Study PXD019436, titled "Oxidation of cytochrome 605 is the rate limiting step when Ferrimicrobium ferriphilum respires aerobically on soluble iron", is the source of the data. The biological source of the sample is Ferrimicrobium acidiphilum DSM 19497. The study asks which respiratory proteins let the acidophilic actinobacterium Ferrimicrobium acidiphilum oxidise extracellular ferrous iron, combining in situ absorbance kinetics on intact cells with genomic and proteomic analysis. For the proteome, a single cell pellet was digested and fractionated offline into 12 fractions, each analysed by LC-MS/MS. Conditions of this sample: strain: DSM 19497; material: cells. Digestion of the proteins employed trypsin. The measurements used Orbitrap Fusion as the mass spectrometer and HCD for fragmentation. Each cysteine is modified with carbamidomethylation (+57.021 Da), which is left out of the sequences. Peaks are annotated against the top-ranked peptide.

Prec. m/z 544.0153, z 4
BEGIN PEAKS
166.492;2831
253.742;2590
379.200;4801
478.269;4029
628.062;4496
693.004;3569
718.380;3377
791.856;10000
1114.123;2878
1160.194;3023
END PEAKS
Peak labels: {"y3+": 379.200, "y4+": 478.269, "b13++": 791.856}
Possible peptides:
  VVCHEIAHMWFGDLVTMK	tentative, 60%
  something else	tentative, 40%